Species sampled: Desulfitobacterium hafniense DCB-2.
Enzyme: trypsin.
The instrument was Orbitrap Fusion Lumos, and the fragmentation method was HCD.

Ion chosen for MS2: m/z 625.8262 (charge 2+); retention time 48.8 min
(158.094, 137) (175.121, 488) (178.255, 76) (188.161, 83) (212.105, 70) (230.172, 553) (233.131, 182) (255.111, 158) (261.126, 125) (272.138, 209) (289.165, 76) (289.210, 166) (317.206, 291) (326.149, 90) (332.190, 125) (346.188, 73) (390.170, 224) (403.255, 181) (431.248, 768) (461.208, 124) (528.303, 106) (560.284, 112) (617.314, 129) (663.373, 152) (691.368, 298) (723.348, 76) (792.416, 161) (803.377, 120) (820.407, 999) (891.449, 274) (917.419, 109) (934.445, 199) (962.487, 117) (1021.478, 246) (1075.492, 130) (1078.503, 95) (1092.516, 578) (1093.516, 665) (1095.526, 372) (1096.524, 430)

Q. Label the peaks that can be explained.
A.
175.121  y_1 +R
289.165  y_2 +N
560.284  y_5 +EAA
723.348  y_6 +Y
934.445  y_8 +NP
317.206  b_1 +[TMT6plex]-S
431.248  b_2 +N
528.303  b_3 +P
691.368  b_4 +Y
820.407  b_5 +E
891.449  b_6 +A
962.487  b_7 +A
158.094  y_1-NH3
272.138  y_2-NH3
917.419  y_8-NH3
289.210  a_1
403.255  a_2
663.373  a_4
792.416  a_5
617.314  prec-NH3++
212.105  NP internal
233.131  PY-CO internal
261.126  PY internal
390.170  PYE internal
461.208  PYEA internal
230.172  intact tag

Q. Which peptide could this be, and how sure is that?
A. [TMT6plex]-SNPYEAANR
Est. probability: 99%